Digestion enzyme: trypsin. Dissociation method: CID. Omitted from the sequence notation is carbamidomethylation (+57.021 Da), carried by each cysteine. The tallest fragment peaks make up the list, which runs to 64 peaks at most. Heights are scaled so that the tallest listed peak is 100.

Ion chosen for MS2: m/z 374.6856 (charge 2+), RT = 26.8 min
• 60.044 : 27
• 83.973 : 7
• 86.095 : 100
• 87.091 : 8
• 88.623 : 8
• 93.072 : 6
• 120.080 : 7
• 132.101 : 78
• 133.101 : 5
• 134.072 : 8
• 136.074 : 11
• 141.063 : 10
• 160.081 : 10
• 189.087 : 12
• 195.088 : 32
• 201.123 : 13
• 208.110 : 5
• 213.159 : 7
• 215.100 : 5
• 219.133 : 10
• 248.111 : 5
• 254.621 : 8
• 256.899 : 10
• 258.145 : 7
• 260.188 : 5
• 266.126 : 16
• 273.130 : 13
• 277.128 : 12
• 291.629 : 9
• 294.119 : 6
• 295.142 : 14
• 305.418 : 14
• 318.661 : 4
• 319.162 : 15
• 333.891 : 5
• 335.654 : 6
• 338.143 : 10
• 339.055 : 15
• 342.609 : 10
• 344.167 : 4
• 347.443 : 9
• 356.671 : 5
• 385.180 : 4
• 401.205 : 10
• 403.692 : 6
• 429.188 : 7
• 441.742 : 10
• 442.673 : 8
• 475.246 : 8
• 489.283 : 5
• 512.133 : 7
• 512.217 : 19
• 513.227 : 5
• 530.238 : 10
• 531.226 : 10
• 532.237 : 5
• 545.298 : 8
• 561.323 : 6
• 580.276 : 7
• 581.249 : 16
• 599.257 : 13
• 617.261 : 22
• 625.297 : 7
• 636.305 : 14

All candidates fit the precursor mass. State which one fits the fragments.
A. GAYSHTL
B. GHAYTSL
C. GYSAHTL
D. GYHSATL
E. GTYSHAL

B - GHAYTSL.

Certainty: 0.90
What each peak is:
86.10  imm(L/I)
132.10  y1
195.09  b2
60.04  imm(S)
617.26  b6
512.22  b5-H2O
266.13  b3
201.12  y2-H2O
599.26  b6-H2O
189.09  internal TS
136.07  imm(Y)
219.13  y2
530.24  b5
429.19  b4
215.10  b4^2
248.11  b3-H2O